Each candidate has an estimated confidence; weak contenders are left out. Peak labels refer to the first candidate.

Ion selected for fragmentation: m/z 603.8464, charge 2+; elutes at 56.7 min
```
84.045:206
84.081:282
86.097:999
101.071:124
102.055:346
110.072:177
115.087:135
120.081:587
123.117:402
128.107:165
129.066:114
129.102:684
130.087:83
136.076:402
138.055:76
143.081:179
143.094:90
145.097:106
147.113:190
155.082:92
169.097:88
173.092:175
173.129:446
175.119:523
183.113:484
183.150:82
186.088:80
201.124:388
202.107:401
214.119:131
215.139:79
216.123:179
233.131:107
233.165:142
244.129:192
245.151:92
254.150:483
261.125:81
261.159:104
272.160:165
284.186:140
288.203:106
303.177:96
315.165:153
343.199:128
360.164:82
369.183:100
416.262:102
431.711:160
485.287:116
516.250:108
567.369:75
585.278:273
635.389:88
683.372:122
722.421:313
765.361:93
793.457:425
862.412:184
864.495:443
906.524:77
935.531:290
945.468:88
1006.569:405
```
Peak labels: 175.119 = y1; 635.389 = y5; 722.421 = y6; 793.457 = y7; 864.495 = y8; 935.531 = y9; 1006.569 = y10; 201.124 = b2; 272.160 = b3; 343.199 = b4; 183.113 = b2-H2O; 254.150 = b3-H2O; 173.129 = a2; 115.087 = AA-CO internal; 143.081 = AA internal; 145.097 = TA-CO internal; 155.082 = TA-H2O internal; 173.092 = TA internal; 214.119 = AAA internal; 233.165 = FL-CO internal; 244.129 = TAA internal; 261.159 = FL internal; 315.165 = TAAA internal; 86.097 = Imm-L/I; 120.081 = Imm-F
Proposed sequence: VTAAAASTFLVR
P(correct): 99%
Other contenders: nothing close
Mods: none | Calculated monoisotopic mass: 1205.6768 Da | Cleavages seen: 7 of 11 | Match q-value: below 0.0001 | Source protein: Leucyl aminopeptidase (Esi_0331_0019, D7FXS8) | Position in protein: 194-205 | Measured neutral mass: 1205.678 Da | Stretches of unproven order: V1-T2, T8-V11

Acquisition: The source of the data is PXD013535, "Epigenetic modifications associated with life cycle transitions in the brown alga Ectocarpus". The analysed material came from Ectocarpus siliculosus. Experimental condition: strain: Ec32; material: histones from isolated nuclei; extract: acid-extracted histones, SDS-PAGE gel band, protease digest. Digested with trypsin. Acquisition: HCD on Q Exactive HF-X.